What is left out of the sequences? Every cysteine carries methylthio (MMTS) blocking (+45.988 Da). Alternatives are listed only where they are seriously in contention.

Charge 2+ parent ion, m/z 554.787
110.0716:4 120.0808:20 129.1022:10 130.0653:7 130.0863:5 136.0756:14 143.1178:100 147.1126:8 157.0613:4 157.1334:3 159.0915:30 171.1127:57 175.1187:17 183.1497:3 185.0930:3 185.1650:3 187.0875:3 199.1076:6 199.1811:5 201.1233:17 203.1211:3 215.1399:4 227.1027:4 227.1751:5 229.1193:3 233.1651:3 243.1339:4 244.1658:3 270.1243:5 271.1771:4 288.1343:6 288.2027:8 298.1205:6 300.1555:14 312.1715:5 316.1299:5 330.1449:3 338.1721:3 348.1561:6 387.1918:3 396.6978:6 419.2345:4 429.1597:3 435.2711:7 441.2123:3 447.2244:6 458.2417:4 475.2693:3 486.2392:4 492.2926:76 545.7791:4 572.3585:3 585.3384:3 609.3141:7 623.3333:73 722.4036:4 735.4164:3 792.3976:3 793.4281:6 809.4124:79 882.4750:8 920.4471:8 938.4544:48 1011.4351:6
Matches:
1. GLEWMGFIR: 99%
PTMs: none
Elemental formula: C52H77N13O12S
Calculated mass: 1107.5535 Da
Intensity explained: 75%
From protein: Ig-like domain-containing protein (A0ABK0LDU0)
Protein positions: 63-71
Organism: Rattus norvegicus
Peak assignments: 175.12 (y1); 288.20 (y2); 435.27 (y3); 492.29 (y4); 623.33 (y5); 312.17 (y5^2+); 809.41 (y6); 938.45 (y7); 171.11 (b2); 300.16 (b3); 486.24 (b4); 271.18 (y2-NH3); 475.27 (y4-NH3); 396.70 (y6-NH3^2+); 920.45 (y7-H2O); 143.12 (a2); 458.24 (a4); 545.78 (parent-H2O^2+); 215.14 (int. LE-CO); 243.13 (int. LE); 288.13 (int. EW-CO); 298.12 (int. EW-H2O); 316.13 (int. EW); 120.08 (imm. F); 159.09 (imm. W)

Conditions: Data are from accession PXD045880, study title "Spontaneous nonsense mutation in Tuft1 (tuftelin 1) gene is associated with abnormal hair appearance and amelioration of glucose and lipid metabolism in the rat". Sample from Rattus norvegicus. Sample conditions: strain: BXH6 recombinant inbred; material: liver; genotype: Tuft1 nonsense mutant. Protein digestion was performed with trypsin. The spectra come from Orbitrap Exploris 480, and fragmentation was by HCD.